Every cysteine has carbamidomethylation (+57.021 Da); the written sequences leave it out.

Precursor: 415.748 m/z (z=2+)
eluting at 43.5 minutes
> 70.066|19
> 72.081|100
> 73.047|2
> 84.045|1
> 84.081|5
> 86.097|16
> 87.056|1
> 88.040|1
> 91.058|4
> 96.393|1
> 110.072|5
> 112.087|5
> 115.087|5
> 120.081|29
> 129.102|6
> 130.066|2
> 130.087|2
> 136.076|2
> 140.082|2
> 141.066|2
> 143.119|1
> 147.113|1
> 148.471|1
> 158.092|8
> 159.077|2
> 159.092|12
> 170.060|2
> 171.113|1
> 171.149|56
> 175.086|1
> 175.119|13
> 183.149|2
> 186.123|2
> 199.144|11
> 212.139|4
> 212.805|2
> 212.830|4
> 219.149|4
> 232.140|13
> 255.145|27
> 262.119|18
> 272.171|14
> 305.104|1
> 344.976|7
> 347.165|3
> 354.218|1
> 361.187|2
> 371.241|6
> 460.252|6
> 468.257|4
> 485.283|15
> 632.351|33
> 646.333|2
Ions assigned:
  70.07 immonium P
  72.08 immonium V
  87.06 immonium N
  112.09 immonium R-NH3
  120.08 immonium F
  158.09 y1-NH3
  171.15 a2
  175.12 y1
  199.14 b2
  255.15 y2-NH3
  262.12 int FN
  272.17 y2
  361.19 int VFN
  371.24 y3
  460.25 b4
  468.26 y4-NH3
  485.28 y4
  632.35 y5
First choice: VVFNVPR, almost certain
Chemical formula: C39H63N11O9; Calculated mass: 829.4810 Da; Explained intensity: 74%; Backbone bonds with an ion: 5 of 6; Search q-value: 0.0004; Precursor neutral mass: 829.481 Da; Order not fixed by the main ion series: none

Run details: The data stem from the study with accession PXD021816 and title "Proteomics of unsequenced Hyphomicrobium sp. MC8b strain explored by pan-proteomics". Sample origin: Hyphomicrobium sp. MC8b. Sample conditions: strain: MC8b; material: cells; medium: mineral minimal medium; time: exponential phase; genome: PRJEB40967. The enzyme used for digestion was trypsin. These spectra were measured on Q Exactive HF.